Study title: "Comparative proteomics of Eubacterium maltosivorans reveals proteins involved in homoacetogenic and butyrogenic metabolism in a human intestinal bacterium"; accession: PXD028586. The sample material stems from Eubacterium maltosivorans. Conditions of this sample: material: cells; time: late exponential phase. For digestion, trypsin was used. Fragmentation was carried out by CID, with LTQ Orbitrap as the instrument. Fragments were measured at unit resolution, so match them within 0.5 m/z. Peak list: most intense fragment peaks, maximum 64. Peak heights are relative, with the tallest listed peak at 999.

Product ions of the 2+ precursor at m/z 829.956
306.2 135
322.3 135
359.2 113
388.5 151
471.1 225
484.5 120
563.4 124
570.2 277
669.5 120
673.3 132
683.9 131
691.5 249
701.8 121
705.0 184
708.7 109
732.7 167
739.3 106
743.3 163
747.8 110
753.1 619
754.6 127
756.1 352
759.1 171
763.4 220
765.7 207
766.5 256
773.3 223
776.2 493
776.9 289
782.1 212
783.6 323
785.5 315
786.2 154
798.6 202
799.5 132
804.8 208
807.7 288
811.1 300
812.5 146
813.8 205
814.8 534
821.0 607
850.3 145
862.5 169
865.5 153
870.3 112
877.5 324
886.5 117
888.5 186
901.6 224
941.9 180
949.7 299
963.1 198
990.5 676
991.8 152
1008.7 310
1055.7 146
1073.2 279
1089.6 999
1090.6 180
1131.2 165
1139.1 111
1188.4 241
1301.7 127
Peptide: NKDIVVLDADLSGATK (0.99)
Calculated monoisotopic mass: 1657.8887 Da
Matched intensity: 28%
Species: Eubacterium maltosivorans
Stretches of unproven order: N1-D3, D8-A9, D10-K16
Peak labels: 471.1 -> b4 | 570.2 -> b5 | 669.5 -> b6 | 673.3 -> y7-H2O | 691.5 -> y7 | 821.0 -> p-H2O++ | 877.5 -> y9 | 990.5 -> y10 | 1089.6 -> y11 | 1090.6 -> y11 isotope | 1188.4 -> y12 | 1301.7 -> y13